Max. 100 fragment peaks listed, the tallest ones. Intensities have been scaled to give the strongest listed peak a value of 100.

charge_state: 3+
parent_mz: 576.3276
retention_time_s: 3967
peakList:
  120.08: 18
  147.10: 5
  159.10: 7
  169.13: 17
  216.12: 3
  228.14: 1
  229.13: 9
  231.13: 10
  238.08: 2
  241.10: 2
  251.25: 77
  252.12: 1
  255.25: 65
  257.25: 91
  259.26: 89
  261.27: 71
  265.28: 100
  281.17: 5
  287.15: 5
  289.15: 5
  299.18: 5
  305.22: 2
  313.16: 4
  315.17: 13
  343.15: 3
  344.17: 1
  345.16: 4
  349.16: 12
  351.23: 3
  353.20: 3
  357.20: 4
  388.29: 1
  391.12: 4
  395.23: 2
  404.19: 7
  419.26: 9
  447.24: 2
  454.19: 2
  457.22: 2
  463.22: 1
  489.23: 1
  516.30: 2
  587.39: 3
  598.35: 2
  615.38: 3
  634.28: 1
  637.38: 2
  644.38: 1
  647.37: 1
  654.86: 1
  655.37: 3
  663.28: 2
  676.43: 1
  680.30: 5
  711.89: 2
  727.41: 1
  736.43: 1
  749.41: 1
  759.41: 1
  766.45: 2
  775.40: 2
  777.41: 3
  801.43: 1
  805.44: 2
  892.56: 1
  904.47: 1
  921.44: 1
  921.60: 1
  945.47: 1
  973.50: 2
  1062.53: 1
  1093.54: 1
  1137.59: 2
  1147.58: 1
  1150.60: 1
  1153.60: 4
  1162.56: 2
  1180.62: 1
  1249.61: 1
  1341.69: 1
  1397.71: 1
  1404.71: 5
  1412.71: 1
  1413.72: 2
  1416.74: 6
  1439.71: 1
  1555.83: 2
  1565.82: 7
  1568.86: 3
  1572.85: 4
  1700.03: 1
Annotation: 404.19 y4, 680.30 y6 +FE, 654.86 y9 2+ +PVK(tmtpro), 419.26 b1 +(tmtpro)-N, 516.30 b2 +P, 615.38 b3 +V, 663.28 y6-NH3, 598.35 b3-NH3, 587.39 a3
First choice: (tmtpro)-NPVK(tmtpro)FEGGDR
ID confidence: 90%
Chemical formula: C64[13C]14H125N17[15N]4O22
Calculated mass: 1725.9659 Da
Explained intensity: 4%
Backbone bonds with an ion: 5 of 9
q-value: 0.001
Precursor neutral mass: 1725.961 Da
Stretches of unproven order: F5-E6, G7-R10

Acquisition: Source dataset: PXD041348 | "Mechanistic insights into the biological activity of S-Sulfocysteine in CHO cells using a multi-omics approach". organism=Cricetulus griseus. Sample conditions: run type: fraction series; strain: CHO-K1 GS; material: cells; extract: tryptic peptides, high pH reversed-phase fraction; fraction: fraction 3. The digest was prepared with trypsin. Run on timsTOF Pro.